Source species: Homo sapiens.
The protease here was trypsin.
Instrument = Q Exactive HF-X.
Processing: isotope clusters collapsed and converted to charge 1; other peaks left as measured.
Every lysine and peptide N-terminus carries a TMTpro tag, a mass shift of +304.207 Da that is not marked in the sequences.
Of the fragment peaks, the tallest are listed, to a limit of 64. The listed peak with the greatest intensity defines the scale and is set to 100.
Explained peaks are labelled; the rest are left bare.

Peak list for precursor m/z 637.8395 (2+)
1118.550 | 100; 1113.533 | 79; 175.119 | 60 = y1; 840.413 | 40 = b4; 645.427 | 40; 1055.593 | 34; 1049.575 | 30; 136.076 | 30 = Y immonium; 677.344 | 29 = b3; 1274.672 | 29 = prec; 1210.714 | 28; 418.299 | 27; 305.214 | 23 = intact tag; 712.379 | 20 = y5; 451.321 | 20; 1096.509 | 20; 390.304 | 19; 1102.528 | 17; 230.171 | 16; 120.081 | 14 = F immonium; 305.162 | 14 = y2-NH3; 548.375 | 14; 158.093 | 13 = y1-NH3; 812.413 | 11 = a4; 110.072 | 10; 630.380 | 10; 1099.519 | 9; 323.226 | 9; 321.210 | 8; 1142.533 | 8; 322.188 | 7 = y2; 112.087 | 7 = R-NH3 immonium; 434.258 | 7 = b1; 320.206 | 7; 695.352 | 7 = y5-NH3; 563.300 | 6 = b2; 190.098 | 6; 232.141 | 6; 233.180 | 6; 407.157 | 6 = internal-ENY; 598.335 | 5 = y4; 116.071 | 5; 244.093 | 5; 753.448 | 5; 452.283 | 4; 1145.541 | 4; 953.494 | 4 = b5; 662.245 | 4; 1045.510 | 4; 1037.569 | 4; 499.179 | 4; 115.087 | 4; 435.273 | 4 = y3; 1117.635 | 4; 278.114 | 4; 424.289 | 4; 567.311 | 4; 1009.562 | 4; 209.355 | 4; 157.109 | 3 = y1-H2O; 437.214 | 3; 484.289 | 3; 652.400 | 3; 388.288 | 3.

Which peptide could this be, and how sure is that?
EENYIFR - 0.99

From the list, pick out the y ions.
y1, y2, y3, y4 and y5.

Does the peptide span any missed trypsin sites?
Missed sites: 0.